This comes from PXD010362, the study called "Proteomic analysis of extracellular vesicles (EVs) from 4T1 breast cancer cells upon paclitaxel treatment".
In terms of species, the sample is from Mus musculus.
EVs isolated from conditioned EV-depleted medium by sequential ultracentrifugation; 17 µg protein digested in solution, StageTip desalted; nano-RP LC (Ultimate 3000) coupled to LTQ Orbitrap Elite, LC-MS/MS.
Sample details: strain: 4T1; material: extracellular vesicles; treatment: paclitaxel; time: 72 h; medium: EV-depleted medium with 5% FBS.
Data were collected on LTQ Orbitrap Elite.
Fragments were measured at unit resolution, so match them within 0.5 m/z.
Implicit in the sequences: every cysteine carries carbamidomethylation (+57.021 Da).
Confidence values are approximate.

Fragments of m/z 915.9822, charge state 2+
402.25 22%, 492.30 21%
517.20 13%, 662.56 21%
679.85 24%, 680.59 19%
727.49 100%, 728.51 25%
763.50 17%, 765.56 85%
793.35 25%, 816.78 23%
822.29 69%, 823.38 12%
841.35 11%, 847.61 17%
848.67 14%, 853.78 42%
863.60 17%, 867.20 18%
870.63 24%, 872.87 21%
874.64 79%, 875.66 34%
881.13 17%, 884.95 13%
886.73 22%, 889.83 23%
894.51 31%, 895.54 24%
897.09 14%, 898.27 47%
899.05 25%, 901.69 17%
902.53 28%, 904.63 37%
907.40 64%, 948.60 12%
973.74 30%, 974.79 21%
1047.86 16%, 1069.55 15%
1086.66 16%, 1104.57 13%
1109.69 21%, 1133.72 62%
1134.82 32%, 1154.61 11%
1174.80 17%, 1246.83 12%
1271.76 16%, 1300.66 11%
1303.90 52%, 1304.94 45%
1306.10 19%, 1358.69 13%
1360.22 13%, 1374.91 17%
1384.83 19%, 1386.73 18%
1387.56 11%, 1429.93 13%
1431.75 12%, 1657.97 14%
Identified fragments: {"y3 +KVR": 402.25, "y4 +D": 517.20, "y6 +PL": 727.49, "y7 +F": 874.64, "y8 +V": 973.74, "y9 +C": 1133.72, "y10 +L": 1246.83, "y11 +G": 1303.90, "y12 +A": 1374.91, "y13 +G": 1431.75, "y16 2+ +GGP": 822.29, "y17 2+ +T": 872.87, "b12": 1104.57, "b15 +PLD": 1429.93, "b9-H2O": 680.59, "b12-H2O": 1086.66, "prec-H2O 2+": 907.40, "y6 13C": 728.51, "y7 13C": 875.66, "y8 13C": 974.79, "y9 13C": 1134.82, "y11 13C": 1304.94}
Matches:
1) STGGPGAGLCVFPLDKVR [near certain, 99%]
Monoisotopic mass: 1829.9458 Da | Precursor mass error: +2.2 ppm | Share of listed intensity explained: 46% | Protein's organism: Mus musculus | Neutral mass: 1829.950 Da | Order not fixed by the main ion series: G3-P5, P13-L14, K16-R18